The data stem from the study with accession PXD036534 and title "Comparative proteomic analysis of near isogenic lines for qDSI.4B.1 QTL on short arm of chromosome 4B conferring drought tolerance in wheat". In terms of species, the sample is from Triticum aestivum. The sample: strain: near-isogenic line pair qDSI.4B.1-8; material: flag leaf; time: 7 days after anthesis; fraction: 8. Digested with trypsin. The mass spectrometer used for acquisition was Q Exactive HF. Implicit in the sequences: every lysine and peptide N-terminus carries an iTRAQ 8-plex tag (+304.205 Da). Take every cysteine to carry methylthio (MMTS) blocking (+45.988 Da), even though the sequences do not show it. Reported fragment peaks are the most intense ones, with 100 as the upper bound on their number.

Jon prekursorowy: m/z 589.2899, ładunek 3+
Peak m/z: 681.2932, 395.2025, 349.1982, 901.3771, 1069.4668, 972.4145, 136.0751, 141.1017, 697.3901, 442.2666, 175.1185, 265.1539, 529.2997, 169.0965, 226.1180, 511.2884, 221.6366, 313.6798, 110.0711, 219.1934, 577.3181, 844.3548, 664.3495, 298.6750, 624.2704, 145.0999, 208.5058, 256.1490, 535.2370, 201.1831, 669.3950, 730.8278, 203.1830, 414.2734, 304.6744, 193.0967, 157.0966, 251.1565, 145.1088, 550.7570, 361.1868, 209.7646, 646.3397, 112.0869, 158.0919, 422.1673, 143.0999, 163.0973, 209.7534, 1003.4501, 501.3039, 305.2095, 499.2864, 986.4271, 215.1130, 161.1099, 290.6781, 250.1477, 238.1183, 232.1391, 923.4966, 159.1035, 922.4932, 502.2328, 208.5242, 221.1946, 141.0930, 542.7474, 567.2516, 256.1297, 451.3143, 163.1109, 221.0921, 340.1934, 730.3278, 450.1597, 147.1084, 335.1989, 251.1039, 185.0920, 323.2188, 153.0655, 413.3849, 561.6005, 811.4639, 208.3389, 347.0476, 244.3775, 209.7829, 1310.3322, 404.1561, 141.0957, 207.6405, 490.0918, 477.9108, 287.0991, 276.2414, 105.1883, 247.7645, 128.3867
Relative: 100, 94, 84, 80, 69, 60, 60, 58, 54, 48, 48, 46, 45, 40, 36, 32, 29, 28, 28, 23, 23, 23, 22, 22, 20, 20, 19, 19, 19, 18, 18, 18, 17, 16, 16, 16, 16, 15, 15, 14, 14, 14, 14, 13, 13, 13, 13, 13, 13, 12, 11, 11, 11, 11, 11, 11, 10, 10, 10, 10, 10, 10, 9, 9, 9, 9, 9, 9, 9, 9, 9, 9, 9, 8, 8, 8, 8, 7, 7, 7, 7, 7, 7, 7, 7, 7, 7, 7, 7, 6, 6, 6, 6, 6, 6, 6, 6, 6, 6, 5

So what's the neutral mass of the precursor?
(m/z − 1.00728) × 3 = 1764.848 Da.

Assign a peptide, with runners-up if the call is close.
HSPAPAGYGGGDYGR
Estimated confidence: almost certain

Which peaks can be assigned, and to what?
imm. H: 110.0711
imm. R-NH3: 112.0869
imm. Y: 136.0751
internal PA-CO: 141.1017
internal SP-CO: 157.0966
y1-NH3: 158.0919
internal PA: 169.0965
y1: 175.1185
internal SP: 185.0920
internal GY-CO: 193.0967
y2-NH3: 215.1130
internal GY: 221.0921
b1++: 221.6366
internal PAG: 226.1180
y2: 232.1391
internal SPA-H2O: 238.1183
internal SPA: 256.1297
b2-H2O++: 256.1490
b2++: 265.1539
internal GGGD: 287.0991
b3-H2O++: 304.6744
whole tag: 305.2095
b3++: 313.6798
b4-H2O++: 340.1934
b4++: 349.1982
y3: 395.2025
a1: 414.2734
b1: 442.2666
a2: 501.3039
b2-H2O: 511.2884
b2: 529.2997
y11++: 535.2370
y5: 567.2516
y6: 624.2704
a4: 669.3950
y7: 681.2932
b4: 697.3901
y8: 844.3548
y9: 901.3771
b7: 922.4932
b7 isotope: 923.4966
y10: 972.4145
y11: 1069.4668

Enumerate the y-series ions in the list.
y1, y2, y3, y5, y6, y7, y8, y9, y10 and y11.